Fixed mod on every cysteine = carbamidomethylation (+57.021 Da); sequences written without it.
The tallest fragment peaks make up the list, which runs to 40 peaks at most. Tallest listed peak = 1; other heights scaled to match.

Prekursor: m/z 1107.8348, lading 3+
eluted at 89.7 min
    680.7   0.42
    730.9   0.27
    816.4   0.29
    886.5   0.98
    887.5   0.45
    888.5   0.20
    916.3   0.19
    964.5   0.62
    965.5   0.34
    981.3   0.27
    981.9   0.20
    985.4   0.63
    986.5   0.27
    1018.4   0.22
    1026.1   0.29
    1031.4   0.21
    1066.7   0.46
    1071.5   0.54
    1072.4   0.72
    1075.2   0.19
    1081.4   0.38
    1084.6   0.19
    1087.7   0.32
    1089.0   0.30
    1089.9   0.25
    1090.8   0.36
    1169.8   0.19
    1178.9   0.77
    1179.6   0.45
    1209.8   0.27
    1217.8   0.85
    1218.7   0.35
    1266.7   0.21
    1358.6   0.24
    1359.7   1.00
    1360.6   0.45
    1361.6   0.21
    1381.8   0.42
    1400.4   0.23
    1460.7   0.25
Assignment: no peptide assigned

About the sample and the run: The sample was digested using trypsin. Frag. method: CID. Low-resolution MS/MS; allow 0.5 m/z on fragment masses.